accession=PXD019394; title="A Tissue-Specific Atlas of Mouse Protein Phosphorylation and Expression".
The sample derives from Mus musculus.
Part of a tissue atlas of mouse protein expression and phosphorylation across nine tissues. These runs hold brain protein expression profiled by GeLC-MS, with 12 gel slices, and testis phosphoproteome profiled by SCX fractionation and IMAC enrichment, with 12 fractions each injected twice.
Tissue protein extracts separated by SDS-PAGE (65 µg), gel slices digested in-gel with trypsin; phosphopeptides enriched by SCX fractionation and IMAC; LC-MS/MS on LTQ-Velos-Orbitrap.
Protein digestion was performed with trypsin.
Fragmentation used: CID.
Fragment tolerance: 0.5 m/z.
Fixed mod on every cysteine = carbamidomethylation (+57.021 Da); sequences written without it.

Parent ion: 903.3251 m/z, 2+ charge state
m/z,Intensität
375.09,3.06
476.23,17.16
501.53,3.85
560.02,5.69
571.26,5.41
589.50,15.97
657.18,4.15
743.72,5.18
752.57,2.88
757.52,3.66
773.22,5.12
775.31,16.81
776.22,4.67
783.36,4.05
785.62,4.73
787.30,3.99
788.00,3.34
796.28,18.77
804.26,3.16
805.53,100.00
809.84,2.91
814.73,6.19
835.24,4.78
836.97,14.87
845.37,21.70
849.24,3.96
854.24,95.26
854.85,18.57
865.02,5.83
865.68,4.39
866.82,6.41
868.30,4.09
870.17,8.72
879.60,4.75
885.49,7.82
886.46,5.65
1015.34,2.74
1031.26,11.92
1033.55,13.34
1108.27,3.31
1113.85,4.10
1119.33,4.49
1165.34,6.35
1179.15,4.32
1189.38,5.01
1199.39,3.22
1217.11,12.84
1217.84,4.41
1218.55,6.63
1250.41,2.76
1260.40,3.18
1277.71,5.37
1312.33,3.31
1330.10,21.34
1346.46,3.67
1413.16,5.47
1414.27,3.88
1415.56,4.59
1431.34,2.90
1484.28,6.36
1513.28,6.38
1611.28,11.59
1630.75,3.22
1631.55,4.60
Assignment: HGS[Phospho]S[Phospho]EDEEWLTAER 99%
Elemental formula: C68H102N20O34P2
Calculated monoisotopic mass: 1804.6343 Da
Error: +0.8 ppm
Matched intensity: 45%
Bond coverage: 8 of 13
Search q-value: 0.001
From protein: Ubiquitin carboxyl-terminal hydrolase 9X (Usp9x, P70398)
Residues: 372-385
Neutral mass: 1804.636 Da
Order taken from the database: H1-G2, E5-D6, A12-E13
Peak assignments:
- 375.09: y3
- 476.23: y4
- 589.50: y5
- 775.31: y6
- 1033.55: y8
- 1277.71: y10
- 1611.28: y12
- 773.22: b6
- 1031.26: b8
- 1217.11: b9
- 1330.10: b10
- 1431.34: b11
- 1631.55: b13
- 571.26: y5-18
- 1015.34: y8-18
- 1260.40: y10-17
- 1346.46: y11-98
- 560.02: b5-98
- 804.26: b7-98
- 1119.33: b9-98
- 1199.39: b9-18
- 1312.33: b10-18
- 854.24: prec-98^2+
- 776.22: y6 iso1